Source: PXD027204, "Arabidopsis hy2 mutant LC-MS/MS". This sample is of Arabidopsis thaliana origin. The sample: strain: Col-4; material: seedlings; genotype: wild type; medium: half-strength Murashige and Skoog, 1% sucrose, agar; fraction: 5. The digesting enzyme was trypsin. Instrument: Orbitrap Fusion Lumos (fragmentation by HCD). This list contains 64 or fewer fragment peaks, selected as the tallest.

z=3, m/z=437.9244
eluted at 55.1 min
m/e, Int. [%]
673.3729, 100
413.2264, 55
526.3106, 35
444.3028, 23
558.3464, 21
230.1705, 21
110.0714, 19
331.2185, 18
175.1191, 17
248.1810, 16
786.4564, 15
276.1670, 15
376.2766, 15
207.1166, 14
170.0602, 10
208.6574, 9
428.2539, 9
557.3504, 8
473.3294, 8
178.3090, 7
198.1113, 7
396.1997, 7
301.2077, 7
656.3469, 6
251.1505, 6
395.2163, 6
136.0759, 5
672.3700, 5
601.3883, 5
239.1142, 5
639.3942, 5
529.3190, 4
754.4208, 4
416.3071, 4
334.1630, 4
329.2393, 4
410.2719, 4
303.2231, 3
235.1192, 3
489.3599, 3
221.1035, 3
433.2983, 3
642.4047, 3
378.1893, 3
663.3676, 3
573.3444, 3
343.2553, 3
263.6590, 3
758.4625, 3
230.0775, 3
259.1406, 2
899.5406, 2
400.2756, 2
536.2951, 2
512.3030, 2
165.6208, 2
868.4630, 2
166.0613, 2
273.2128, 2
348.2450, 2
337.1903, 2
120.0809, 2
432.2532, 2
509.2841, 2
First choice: [TMT6plex]-TINDLIHTR (confidence 99%)
Error: +0.3 ppm; Intensity explained: 72%; Stretches of unproven order: none
Explained peaks: 673.37: b4, 413.23: y3, 526.31: y4, 444.30: b2, 558.35: b3, 230.17: tag ion, 110.07: imm H, 331.22: b1, 175.12: y1, 786.46: b5, 276.17: y2, 207.12: y3²⁺, 198.11: y3-H2O²⁺, 396.20: y3-NH3, 656.35: b4-NH3, 251.15: internal-IH, 395.22: y3-H2O, 239.11: internal-HT, 639.39: y5, 754.42: y6, 416.31: a2, 303.22: a1, 221.10: internal-HT-H2O, 263.66: y4²⁺, 758.46: a5, 230.08: internal-ND, 259.14: y2-NH3, 899.54: b6, 868.46: y7, 432.25: parent-NH3³⁺, 509.28: y4-NH3